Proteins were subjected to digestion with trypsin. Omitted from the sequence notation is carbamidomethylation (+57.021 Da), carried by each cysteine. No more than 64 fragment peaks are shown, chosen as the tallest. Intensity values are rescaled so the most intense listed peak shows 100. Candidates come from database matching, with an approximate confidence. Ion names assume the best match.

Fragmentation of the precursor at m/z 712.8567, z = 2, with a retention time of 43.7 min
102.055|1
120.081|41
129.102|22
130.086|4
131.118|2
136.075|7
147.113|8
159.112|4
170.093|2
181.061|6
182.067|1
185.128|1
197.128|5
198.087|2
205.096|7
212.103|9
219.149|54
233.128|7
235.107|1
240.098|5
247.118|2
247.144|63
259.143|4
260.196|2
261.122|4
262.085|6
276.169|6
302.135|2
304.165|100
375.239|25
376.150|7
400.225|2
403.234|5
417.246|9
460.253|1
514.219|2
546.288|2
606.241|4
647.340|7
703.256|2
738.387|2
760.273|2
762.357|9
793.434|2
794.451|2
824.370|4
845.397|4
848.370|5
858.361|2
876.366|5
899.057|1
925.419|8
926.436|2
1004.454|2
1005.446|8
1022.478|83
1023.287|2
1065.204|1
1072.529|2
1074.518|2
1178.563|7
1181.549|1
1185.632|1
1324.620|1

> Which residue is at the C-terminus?
It is lysine (K).

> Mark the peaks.
304.17: b3; 1022.48: y9; 247.14: b2; 219.15: a2; 120.08: imm. F; 375.24: a4; 129.10: y1-H2O; 417.25: y4; 762.36: y7; 1005.45: y9-NH3; 147.11: y1; 925.42: y8; 1178.56: y11; 376.15: PYD internal; 647.34: y6; 205.10: FG internal; 136.08: imm. Y; 233.13: PY-CO internal; 276.17: a3; 197.13: VP internal; 403.23: b4; 261.12: PY internal; 606.24: PYDTE internal; 130.09: y1-NH3; 546.29: y5; 102.06: imm. E

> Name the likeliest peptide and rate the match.
VFGVPYDTENGVK, 99%